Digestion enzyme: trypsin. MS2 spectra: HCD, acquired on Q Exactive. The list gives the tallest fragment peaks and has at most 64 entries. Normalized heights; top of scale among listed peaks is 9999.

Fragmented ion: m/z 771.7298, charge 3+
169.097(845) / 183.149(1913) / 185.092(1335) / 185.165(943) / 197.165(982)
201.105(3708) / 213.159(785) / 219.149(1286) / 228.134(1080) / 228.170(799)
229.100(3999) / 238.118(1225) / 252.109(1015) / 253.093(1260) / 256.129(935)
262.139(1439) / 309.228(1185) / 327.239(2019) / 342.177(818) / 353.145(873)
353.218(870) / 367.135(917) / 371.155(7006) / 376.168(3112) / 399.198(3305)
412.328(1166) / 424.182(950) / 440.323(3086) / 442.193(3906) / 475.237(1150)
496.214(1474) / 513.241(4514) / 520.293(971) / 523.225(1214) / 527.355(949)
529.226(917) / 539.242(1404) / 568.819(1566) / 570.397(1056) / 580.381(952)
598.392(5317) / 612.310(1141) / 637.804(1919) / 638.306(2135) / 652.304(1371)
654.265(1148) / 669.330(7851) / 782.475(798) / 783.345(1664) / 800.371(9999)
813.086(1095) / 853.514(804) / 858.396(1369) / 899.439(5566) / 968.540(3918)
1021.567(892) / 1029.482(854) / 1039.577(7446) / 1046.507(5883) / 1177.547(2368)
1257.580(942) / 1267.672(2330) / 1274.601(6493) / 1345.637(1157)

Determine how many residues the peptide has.
Peptide length = 22 residues.

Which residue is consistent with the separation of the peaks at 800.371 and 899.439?
Observed difference: 99.068. Matching residue: valine (V). Residue mass: 99.068.

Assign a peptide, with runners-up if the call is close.
KVVISAPSADAPMFVMGVNHDK (prob. 99%)

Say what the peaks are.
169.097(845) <internal AP> / 183.149(1913) <?> / 185.092(1335) <internal PS> / 185.165(943) <internal VI-CO> / 197.165(982) <?>
201.105(3708) <internal PM-CO> / 213.159(785) <internal VI> / 219.149(1286) <?> / 228.134(1080) <?> / 228.170(799) <b2+>
229.100(3999) <internal PM> / 238.118(1225) <internal SAP-H2O> / 252.109(1015) <internal NH> / 253.093(1260) <internal HD> / 256.129(935) <internal SAP>
262.139(1439) <y2+> / 309.228(1185) <b3-H2O+> / 327.239(2019) <b3+> / 342.177(818) <?> / 353.145(873) <?>
353.218(870) <?> / 367.135(917) <internal NHD> / 371.155(7006) <internal PSAD> / 376.168(3112) <internal PMF> / 399.198(3305) <y3+>
412.328(1166) <a4+> / 424.182(950) <?> / 440.323(3086) <b4+> / 442.193(3906) <internal PSADA> / 475.237(1150) <internal PMFV>
496.214(1474) <y4-NH3+> / 513.241(4514) <y4+> / 520.293(971) <b11++> / 523.225(1214) <?> / 527.355(949) <b5+>
529.226(917) <?> / 539.242(1404) <internal PSADAP> / 568.819(1566) <b12++> / 570.397(1056) <a6+> / 580.381(952) <b6-H2O+>
598.392(5317) <b6+> / 612.310(1141) <y5+> / 637.804(1919) <y11++> / 638.306(2135) <y11++ M+1> / 652.304(1371) <y6-NH3+>
654.265(1148) <?> / 669.330(7851) <y6+> / 782.475(798) <b8+> / 783.345(1664) <y7-NH3+> / 800.371(9999) <y7+>
813.086(1095) <?> / 853.514(804) <b9+> / 858.396(1369) <y16++> / 899.439(5566) <y8+> / 968.540(3918) <b10+>
1021.567(892) <b11-H2O+> / 1029.482(854) <y9-NH3+> / 1039.577(7446) <b11+> / 1046.507(5883) <y9+> / 1177.547(2368) <y10+>
1257.580(942) <y11-NH3+> / 1267.672(2330) <b13+> / 1274.601(6493) <y11+> / 1345.637(1157) <y12+>

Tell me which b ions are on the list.
b2, b3, b4, b5, b6, b8, b9, b10, b11, b12 and b13.